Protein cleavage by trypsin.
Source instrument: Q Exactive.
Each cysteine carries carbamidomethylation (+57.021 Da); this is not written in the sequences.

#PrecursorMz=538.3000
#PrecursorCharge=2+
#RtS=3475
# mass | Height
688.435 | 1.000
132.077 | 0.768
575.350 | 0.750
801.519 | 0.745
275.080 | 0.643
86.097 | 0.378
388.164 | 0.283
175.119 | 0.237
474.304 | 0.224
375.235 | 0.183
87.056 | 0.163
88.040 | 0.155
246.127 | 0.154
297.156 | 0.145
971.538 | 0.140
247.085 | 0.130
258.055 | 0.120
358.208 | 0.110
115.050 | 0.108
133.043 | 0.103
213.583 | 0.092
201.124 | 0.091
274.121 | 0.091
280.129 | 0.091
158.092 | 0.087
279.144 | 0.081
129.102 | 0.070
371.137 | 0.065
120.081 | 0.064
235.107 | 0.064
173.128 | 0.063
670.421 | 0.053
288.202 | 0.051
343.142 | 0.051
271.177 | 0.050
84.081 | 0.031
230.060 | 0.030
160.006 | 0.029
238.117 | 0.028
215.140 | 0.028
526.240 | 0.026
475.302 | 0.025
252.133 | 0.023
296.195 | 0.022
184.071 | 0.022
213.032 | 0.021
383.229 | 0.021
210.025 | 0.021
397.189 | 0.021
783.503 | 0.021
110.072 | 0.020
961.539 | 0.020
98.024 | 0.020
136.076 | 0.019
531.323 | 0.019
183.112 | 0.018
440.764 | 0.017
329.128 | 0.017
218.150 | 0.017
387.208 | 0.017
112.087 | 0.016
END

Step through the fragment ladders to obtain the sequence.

With a charge of 2+, the precursor at m/z 538.3000 amounts to 1074.585 Da as a neutral molecule.

y ions in order from the C-terminus, measured from water plus a proton (19.018):
y1 175.119: +156.101 = R
y2 288.202: +113.083 = L/I
y3 375.235: +87.033 = S
y4 474.304: +99.069 = V
y5 575.350: +101.046 = T
y6 688.435: +113.085 = L/I
y7 801.519: +113.084 = L/I
Spacing between the final y ion and MH+: 274.07 = a gap that fits C(+57.02) + N (order open)

Reading the b ions from the N-terminus, with a proton (1.007) as the start:
b2 275.080: +274.073 = a gap that fits C(+57.02) + N (order open)
b3 388.164: +113.084 = L/I

That gives [274.073]LLTVSLR; these steps do not settle the rest. Any L could be I.

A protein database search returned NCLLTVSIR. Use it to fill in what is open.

Gap 274.073 -> NC(cam) (274.074)
Calculated mass 1074.586 Da; observed 1074.585 Da.

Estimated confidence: 99%
Matched peaks:
| m/z | ion |
|---|---|
| 688.44 | y(6) |
| 575.35 | y(5) |
| 801.52 | y(7) |
| 275.08 | b(2) |
| 86.10 | L/I immonium |
| 388.16 | b(3) |
| 175.12 | y(1) |
| 474.30 | y(4) |
| 375.24 | y(3) |
| 87.06 | a(1) |
| 246.13 | int. CL-28 |
| 247.09 | a(2) |
| 258.06 | b(2)-17 |
| 358.21 | y(3)-17 |
| 133.04 | C(cam) immonium |
| 201.12 | int. TV |
| 274.12 | int. CL |
| 158.09 | y(1)-17 |
| 371.14 | b(3)-17 |
| 173.13 | int. TV-28 |
| 670.42 | y(6)-18 |
| 288.20 | y(2) |
| 271.18 | y(2)-17 |
| 215.14 | int. LT |
| 783.50 | y(7)-18 |
| 183.11 | int. TV-18 |
| 387.21 | int. CLL |
| 112.09 | R-17 immonium |